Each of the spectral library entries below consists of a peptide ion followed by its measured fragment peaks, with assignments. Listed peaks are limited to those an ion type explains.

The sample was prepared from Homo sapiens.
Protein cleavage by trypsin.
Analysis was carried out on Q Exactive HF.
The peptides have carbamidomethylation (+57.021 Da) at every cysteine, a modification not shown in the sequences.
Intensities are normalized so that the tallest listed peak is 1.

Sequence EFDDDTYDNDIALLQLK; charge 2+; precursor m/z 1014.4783
ion 120.0813: 0.675 Imm-F
ion 129.1028: 0.366 y1-H2O
ion 136.0761: 0.461 Imm-Y
ion 147.1132: 0.502 y1
ion 217.0816: 0.233 int. DT
ion 231.0624: 0.263 int. DD
ion 242.1509: 0.346 int. LQ
ion 249.1242: 0.985 a2
ion 259.1080: 0.524 b2-H2O
ion 260.1982: 0.634 y2
ion 346.0880: 0.236 int. DDD
ion 370.2451: 0.354 y3-H2O
ion 371.2339: 0.336 y3-NH3
ion 374.1360: 0.403 b3-H2O
ion 388.2562: 0.618 y3
ion 489.1581: 0.303 b4-H2O
ion 501.3402: 1.000 y4
ion 614.4254: 0.691 y5
ion 685.4615: 0.893 y6
ion 705.2395: 0.547 b6-H2O
ion 798.5430: 0.283 y7
ion 1027.6201: 0.321 y9
ion 1142.6508: 0.797 y10
ion 1305.6968: 0.646 y11
ion 1406.7429: 0.344 y12
Certainty: confident